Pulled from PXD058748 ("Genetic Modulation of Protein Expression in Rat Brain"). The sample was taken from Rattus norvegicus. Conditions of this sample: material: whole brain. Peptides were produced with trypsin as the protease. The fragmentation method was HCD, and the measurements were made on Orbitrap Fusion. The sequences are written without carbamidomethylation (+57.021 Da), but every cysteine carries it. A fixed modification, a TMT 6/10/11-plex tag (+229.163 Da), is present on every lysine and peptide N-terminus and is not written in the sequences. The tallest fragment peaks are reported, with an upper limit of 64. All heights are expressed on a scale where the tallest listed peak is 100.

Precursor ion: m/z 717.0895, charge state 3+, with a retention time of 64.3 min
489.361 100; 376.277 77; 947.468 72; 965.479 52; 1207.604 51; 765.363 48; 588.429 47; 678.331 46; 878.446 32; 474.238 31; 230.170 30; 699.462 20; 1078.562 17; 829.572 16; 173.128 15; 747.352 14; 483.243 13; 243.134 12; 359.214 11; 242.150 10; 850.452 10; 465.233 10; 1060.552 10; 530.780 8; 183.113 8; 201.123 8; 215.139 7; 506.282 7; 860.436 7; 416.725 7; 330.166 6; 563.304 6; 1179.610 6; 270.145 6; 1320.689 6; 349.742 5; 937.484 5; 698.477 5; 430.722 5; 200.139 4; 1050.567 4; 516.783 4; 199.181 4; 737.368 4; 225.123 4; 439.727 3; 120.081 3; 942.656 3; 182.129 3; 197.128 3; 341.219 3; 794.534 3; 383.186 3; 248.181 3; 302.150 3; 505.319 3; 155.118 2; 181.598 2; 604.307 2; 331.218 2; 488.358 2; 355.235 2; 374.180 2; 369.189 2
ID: EFGDSLSLEILQVIK
Match confidence: 99%
Elemental formula: C93[13C]8H167N19[15N]2O29
Intensity explained: 85%
Species: Rattus norvegicus
Precursor neutral mass: 2148.247 Da
Annotated peaks:
120.08: immonium F
173.13: internal-SL-CO
183.11: internal-SL-H2O
201.12: internal-SL
215.14: internal-LE-CO
225.12: internal-LE-H2O
230.17: cleaved tag
242.15: internal-LQ
243.13: internal-LE
330.17: internal-SLE
331.22: a1
341.22: internal-LQV
355.24: internal-ILQ
359.21: b1
376.28: y1
489.36: y2
506.28: b2
563.30: b3
588.43: y3
678.33: b4
698.48: y4-H2O
699.46: y4-NH3
737.37: a5
747.35: b5-H2O
765.36: b5
829.57: y5
850.45: a6
860.44: b6-H2O
878.45: b6
937.48: a7
942.66: y6
947.47: b7-H2O
965.48: b7
1050.57: a8
1060.55: b8-H2O
1078.56: b8
1179.61: a9
1207.60: b9
1320.69: b10